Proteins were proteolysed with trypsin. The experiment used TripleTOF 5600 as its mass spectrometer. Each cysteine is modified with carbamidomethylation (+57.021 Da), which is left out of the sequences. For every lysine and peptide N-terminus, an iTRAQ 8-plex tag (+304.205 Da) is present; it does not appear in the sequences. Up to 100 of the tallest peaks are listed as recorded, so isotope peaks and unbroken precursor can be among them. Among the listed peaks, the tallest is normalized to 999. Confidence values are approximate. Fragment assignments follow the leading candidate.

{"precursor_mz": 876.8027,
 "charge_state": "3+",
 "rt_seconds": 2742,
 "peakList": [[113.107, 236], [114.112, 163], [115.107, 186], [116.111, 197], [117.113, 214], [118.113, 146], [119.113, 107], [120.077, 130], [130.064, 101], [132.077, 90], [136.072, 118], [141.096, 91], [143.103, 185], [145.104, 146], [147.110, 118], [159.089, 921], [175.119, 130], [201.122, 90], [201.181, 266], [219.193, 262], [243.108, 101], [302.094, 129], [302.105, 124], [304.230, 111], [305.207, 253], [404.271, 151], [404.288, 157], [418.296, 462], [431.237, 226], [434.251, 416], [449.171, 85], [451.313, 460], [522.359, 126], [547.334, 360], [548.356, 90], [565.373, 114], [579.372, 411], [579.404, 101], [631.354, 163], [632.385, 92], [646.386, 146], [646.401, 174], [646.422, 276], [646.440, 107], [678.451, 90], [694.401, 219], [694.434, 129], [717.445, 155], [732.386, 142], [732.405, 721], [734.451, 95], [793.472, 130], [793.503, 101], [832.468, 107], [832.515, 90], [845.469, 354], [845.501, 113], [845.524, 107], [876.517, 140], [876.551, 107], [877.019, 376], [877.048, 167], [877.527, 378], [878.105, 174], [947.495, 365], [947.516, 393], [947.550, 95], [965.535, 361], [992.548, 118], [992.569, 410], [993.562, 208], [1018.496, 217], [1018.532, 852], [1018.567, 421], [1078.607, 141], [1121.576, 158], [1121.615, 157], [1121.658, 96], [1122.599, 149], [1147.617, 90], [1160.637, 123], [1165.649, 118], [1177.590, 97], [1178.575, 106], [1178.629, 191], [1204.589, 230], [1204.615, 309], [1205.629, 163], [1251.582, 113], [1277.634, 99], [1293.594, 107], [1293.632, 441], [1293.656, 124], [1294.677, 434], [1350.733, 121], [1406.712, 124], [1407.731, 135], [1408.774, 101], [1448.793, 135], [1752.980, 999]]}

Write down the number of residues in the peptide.
19 residues long.

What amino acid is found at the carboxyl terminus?
Residue: lysine (K).

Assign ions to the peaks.
451.313 → y(1) +K
522.359 → y(2) +A
579.372 → y(3) +G
678.451 → y(4) +V
732.386 → y(11)^2
418.296 → b(1) +I
565.373 → b(2) +F
694.401 → b(3) +E
793.472 → b(4) +V
965.535 → b(6) +GD
1078.607 → b(7) +I
1165.649 → b(8) +S
947.516 → b(6)-H2O
1147.617 → b(8)-H2O
113.107 → reporter
114.112 → reporter
115.107 → reporter
116.111 → reporter
117.113 → reporter
118.113 → reporter
119.113 → reporter

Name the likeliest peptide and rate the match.
IFEVGDISVLDDNNDVGAK
Probability: 0.99
Not ruled out: nothing close

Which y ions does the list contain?
y1, y2, y3, y4 and y11.

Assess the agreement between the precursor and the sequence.
theoretical_mz=876.8041; error=-1.6 ppm.